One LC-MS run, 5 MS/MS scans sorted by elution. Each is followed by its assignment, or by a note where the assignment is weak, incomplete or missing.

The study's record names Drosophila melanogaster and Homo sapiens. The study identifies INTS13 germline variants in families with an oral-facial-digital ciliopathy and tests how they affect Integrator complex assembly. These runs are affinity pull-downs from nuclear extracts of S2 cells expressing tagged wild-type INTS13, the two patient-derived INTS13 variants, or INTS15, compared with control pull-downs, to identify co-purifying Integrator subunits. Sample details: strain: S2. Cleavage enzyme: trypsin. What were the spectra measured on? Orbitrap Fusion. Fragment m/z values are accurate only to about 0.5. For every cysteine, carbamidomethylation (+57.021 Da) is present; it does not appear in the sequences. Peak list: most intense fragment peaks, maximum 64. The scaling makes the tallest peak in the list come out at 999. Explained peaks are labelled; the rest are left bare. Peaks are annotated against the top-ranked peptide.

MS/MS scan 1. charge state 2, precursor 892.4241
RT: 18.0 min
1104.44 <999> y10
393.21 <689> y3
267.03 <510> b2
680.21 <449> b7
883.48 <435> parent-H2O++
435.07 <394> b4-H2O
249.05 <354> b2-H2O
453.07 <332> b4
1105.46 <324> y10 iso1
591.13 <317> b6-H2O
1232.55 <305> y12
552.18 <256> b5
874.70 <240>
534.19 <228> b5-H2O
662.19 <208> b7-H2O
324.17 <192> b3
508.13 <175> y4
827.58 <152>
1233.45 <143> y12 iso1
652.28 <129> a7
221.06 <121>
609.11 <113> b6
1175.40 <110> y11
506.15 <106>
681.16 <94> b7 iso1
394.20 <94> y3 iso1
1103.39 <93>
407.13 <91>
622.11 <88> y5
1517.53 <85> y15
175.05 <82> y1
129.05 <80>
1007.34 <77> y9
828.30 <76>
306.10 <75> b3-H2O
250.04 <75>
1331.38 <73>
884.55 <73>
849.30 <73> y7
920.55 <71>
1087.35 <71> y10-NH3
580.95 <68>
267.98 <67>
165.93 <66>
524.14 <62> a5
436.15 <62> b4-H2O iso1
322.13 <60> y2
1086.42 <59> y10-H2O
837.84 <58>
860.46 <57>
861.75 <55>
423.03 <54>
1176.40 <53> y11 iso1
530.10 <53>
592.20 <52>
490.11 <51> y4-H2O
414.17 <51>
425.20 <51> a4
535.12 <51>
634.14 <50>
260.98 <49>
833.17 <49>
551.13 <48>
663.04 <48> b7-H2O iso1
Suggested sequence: EHGEVGAPSANLNN(deam)AFR (confidence 0.95)
Theoretical neutral mass: 1782.8285 Da
Precursor neutral mass: 1782.834 Da

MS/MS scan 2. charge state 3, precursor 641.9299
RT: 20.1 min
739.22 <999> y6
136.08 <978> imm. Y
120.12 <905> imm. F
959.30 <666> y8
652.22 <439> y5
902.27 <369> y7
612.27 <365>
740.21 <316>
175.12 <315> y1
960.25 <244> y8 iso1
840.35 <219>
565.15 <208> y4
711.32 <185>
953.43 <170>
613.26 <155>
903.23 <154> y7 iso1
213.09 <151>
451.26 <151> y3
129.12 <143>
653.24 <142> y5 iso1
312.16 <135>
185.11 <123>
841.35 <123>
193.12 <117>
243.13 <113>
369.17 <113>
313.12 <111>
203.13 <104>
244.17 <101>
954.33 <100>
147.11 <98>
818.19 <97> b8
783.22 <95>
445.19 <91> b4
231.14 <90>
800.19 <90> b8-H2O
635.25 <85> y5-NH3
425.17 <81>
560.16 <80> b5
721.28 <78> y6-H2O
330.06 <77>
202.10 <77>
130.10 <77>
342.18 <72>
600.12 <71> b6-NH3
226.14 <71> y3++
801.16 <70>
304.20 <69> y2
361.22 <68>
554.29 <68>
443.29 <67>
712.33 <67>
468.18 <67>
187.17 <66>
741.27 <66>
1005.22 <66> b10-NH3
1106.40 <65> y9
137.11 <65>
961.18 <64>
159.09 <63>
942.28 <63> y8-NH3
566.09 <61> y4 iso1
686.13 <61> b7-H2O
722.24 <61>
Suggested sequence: DSQNN(deam)GSNFGYSSNFER (confidence 0.95)
Theoretical neutral mass: 1922.7667 Da
Precursor neutral mass: 1922.768 Da

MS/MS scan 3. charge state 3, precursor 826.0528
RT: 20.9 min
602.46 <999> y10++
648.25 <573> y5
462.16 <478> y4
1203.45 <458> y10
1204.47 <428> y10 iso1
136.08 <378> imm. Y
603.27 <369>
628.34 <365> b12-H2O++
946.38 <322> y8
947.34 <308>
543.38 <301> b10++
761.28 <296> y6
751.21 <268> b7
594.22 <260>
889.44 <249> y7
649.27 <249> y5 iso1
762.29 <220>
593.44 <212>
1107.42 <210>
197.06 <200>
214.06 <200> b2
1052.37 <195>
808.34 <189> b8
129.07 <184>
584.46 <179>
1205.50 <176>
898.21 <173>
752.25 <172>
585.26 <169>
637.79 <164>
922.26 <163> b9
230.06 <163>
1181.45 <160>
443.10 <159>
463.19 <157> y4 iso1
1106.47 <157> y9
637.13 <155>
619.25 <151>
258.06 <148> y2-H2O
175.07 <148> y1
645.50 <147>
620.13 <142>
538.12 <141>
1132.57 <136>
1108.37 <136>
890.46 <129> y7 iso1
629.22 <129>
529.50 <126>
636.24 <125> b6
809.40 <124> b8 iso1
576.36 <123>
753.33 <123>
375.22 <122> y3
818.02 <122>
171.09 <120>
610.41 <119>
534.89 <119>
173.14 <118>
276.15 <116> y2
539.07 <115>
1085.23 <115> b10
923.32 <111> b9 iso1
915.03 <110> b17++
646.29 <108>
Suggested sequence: GRPPNNN(deam)GNYTSPCGQLWSVTR (confidence 0.90)
Theoretical neutral mass: 2475.1350 Da
Precursor neutral mass: 2475.137 Da

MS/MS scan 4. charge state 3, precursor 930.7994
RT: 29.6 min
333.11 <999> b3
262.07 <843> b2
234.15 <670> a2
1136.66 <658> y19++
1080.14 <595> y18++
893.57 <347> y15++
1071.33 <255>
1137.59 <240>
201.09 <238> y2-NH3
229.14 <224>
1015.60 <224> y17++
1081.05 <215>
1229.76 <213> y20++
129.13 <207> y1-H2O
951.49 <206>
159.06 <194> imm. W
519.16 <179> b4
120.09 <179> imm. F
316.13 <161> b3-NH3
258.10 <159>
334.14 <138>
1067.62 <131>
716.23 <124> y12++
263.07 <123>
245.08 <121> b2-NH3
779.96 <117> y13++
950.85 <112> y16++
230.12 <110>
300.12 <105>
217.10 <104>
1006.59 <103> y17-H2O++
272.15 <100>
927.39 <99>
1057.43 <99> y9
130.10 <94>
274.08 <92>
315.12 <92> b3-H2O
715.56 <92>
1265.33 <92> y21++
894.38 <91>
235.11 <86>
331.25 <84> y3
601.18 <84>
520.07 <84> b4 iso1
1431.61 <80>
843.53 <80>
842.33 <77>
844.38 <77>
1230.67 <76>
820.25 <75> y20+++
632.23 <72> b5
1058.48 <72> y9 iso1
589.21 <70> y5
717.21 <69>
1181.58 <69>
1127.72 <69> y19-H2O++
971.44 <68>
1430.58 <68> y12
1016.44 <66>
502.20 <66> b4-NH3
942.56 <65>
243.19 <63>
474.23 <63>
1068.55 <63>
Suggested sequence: NFAWIEEN(deam)NIKPFEGPWKEELAK (confidence 0.75); or NFAWIEENN(deam)IKPFEGPWKEELAK (confidence 0.15)
The fragments leave the site open.
Precursor neutral mass: 2789.376 Da

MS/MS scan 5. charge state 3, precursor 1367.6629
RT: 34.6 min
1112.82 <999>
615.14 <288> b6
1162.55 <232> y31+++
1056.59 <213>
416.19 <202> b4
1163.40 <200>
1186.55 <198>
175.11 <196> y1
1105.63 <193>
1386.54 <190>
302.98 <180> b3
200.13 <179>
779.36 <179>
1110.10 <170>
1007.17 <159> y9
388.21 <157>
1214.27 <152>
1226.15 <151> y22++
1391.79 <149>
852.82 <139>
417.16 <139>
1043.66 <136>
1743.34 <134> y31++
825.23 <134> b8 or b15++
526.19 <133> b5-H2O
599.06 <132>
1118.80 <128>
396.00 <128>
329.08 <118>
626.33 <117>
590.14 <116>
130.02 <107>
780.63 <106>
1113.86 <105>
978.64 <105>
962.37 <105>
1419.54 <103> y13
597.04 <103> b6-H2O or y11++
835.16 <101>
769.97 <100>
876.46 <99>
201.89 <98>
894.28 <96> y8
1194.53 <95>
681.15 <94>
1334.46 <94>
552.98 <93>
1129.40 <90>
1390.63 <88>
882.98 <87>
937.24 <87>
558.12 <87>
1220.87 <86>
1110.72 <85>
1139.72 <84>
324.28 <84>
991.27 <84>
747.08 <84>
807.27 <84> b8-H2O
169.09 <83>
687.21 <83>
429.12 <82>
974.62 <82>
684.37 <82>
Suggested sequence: TSNLQAPIMQLEGHEGEIFTAEFHPEGELLLSSGFDR with an M+1 precursor (confidence 0.90)
Theoretical neutral mass: 4098.9633 Da
Precursor neutral mass: 4099.967 Da (M+1 peak)